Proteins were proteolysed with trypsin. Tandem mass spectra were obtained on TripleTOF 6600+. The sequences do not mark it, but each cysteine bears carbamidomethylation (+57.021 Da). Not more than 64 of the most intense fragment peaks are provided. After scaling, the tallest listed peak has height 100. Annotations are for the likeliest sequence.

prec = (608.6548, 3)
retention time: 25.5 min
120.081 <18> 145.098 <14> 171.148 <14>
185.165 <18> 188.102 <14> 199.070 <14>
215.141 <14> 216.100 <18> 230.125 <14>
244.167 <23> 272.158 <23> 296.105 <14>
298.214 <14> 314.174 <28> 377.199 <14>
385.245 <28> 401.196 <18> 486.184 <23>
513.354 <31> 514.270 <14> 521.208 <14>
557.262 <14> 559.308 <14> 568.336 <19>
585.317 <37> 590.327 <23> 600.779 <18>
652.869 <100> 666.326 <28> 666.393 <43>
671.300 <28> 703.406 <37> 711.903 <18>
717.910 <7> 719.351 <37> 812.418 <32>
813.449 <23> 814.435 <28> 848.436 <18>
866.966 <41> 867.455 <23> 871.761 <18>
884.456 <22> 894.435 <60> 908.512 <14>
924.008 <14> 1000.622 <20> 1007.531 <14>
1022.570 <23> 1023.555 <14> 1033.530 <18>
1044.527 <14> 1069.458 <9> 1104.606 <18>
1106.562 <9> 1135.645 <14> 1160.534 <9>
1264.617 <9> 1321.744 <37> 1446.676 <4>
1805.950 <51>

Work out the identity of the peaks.
y_5 666.39, y_7 908.51, y_8 1022.57, y_9 1135.65, y_9^2 568.34, y_11 1321.74, y_12^2 711.90, y_15^2 848.44, b_2 216.10, y_11-NH3^2 652.87, b_2-NH3 199.07, b_5-NH3 486.18, b_7-H2O 671.30, a_2 188.10

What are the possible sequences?
QSDATSVINEISYLKR - very strong, 99%

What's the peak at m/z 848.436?
m/z 848.436 is due to y_15^2, that is, the last 15 residues (SDATSVINEISYLKR), charge 2+.

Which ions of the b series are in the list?
b2.

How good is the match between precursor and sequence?
Using the theoretical m/z of 608.6548, one obtains an error of 0.0 ppm.

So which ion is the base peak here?
That peak, m/z 652.869, is y_11-NH3^2: the last 11 residues (SVINEISYLKR), charge 2+ after loss of ammonia.